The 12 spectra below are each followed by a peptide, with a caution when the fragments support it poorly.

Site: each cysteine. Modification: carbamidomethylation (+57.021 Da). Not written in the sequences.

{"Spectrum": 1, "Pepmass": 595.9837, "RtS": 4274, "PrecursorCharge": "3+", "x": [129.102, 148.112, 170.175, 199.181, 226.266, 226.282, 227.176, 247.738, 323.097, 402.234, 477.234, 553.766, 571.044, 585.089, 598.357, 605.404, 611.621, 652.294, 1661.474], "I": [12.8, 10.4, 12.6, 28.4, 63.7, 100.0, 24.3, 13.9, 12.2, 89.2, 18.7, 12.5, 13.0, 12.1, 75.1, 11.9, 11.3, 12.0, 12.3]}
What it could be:
1) LIEYAEQNNIPVPASK	tentative
Identified fragments:
- y4, 402.234
- y6, 598.357
- a2, 199.181
- b2, 227.176
- int IEYA, 477.234
- y1-18, 129.102

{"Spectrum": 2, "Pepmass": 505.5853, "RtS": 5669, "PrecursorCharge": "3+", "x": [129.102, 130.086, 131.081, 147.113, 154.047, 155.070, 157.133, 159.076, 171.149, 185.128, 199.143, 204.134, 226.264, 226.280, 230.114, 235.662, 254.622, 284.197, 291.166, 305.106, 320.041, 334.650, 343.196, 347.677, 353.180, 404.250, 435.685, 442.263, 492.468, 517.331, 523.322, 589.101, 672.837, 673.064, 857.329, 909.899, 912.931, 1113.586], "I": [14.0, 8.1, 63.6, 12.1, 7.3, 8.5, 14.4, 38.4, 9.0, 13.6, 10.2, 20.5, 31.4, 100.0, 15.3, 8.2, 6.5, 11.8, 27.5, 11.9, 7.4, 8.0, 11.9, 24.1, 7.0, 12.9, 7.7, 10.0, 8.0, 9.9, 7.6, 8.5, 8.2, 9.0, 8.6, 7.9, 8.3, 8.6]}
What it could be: unidentified

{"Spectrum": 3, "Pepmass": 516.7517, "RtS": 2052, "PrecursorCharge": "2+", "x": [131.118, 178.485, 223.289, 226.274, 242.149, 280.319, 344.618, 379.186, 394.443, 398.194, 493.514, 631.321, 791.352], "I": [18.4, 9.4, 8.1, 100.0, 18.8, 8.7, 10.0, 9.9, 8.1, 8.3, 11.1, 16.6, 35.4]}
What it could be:
1) LQCPNCLK	fair
Identified fragments:
- y6, 791.352
- b2, 242.149
- y5, 631.321

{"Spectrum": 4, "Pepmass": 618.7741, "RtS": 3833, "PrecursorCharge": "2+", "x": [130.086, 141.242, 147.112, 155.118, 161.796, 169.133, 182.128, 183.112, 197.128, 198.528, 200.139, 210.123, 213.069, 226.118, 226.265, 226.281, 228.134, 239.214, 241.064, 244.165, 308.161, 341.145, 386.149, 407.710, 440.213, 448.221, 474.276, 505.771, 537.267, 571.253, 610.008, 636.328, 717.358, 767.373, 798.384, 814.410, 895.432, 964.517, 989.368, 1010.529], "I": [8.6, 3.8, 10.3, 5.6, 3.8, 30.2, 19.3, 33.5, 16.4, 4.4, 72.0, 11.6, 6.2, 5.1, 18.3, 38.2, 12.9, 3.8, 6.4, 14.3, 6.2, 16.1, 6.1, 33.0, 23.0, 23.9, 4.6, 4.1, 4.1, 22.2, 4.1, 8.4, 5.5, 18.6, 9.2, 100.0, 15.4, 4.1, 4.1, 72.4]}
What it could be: no confident match

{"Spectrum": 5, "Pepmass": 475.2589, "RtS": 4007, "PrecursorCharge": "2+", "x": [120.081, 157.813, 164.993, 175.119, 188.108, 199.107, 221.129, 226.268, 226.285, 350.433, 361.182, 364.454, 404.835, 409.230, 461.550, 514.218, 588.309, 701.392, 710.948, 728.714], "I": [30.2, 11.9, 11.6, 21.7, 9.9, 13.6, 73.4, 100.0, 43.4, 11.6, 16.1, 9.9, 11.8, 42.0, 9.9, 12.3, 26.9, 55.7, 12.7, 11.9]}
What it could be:
1) TFLNIGER	good
Mods: none
Source protein: methionine synthase (CHLRE_06g250902v5, A0A2K3DLZ7)
Species: Chlamydomonas reinhardtii
Identified fragments:
- a2, 221.129
- y6, 701.392
- immonium F, 120.081
- y5, 588.309
- y1, 175.119
- y3, 361.182

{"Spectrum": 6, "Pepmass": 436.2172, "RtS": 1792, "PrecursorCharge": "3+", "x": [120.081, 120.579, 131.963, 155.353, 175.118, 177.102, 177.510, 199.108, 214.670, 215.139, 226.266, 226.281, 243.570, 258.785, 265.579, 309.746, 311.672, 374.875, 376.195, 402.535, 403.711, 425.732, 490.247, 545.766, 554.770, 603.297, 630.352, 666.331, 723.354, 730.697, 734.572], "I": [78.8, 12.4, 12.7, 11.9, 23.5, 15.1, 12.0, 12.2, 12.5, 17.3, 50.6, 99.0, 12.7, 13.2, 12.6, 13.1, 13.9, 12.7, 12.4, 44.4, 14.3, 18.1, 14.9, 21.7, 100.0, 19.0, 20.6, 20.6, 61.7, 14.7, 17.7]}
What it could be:
1) TPEEVEQYRR	firm
Mods: none
Source protein: RNA helicase (CHLRE_01g028200v5, A0A2K3E6J3)
Protein positions: 29-38
Species: Chlamydomonas reinhardtii
Identified fragments:
- y8^2, 554.770
- y9^3, 402.535
- y1, 175.118
- y8-18^2, 545.766
- y9^2, 603.297
- y6^2, 425.732
- y7^2, 490.247
- y4^2, 311.672
- y5^2, 376.195
- b2, 199.108

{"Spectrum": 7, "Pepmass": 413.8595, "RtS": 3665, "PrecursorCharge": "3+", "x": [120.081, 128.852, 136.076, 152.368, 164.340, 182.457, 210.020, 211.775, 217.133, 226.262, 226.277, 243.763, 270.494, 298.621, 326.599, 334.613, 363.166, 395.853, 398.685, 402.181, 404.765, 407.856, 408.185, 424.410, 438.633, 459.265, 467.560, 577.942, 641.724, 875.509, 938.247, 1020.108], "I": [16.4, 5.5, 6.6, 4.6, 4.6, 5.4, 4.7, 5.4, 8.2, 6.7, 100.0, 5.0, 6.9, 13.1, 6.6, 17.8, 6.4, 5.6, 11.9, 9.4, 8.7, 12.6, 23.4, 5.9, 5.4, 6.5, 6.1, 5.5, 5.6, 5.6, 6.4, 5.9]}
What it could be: no peptide assigned

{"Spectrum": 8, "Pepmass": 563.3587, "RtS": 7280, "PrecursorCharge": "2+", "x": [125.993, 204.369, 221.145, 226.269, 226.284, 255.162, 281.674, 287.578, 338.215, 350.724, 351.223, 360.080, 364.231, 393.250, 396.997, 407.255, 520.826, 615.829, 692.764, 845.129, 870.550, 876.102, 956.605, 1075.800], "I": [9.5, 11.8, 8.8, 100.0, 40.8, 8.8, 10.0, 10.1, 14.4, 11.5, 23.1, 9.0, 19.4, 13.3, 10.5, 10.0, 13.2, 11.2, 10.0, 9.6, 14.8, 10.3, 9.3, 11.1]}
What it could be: no peptide assigned

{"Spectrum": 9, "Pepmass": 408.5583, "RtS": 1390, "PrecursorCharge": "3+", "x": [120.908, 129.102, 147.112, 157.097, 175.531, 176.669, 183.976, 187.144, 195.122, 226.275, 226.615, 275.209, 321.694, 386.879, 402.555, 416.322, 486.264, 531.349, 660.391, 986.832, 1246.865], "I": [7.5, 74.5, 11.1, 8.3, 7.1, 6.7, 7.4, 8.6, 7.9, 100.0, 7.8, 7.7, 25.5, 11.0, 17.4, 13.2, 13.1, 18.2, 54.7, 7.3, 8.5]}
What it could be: not identified

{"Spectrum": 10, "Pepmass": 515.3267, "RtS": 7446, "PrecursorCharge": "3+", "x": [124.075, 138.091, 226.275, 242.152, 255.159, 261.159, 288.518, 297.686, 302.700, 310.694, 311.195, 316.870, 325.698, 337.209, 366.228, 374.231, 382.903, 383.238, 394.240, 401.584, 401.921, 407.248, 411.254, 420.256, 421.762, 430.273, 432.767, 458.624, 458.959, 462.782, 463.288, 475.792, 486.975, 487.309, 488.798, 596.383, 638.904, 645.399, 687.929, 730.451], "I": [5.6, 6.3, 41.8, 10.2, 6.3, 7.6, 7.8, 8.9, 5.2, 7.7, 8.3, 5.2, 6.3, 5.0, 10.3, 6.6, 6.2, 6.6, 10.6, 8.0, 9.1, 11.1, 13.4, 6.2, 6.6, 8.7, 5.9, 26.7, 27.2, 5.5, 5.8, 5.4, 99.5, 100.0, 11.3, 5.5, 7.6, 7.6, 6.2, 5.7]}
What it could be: no reliable match

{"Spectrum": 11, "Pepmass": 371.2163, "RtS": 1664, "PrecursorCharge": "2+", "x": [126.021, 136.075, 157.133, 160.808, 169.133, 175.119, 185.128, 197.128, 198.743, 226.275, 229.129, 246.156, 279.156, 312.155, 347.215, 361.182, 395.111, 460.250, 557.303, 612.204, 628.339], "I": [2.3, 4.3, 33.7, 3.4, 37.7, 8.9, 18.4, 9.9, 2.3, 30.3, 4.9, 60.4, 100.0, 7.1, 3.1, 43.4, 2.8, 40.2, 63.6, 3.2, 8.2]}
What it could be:
1) LAPVDAR	good
Mods: none
Source protein: Uncharacterized protein (CHLRE_09g417200v5, A8J538)
Protein positions: 175-181
Species: Chlamydomonas reinhardtii
Identified fragments:
- y5^2, 279.156
- y5, 557.303
- y2, 246.156
- y3, 361.182
- y4, 460.250
- int PV-28, 169.133
- a2, 157.133
- b2, 185.128
- int PV, 197.128
- y1, 175.119
- y6, 628.339
- int PVD, 312.155
- y2-17, 229.129

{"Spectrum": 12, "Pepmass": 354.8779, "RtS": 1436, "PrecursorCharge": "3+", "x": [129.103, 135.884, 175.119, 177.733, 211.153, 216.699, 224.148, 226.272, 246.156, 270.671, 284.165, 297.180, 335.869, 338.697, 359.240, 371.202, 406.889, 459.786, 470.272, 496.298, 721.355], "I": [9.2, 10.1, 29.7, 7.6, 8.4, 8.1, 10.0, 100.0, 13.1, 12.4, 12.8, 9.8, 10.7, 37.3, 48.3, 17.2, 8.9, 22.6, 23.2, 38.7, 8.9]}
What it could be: none found

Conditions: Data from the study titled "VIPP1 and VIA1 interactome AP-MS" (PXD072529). Species listed for the study: Synechocystis sp. PCC 6803 and Chlamydomonas reinhardtii. Conditions of this sample: extract: co-immunoprecipitation eluate, in-gel trypsin digest. Proteins were proteolysed with trypsin. Fragmented by HCD.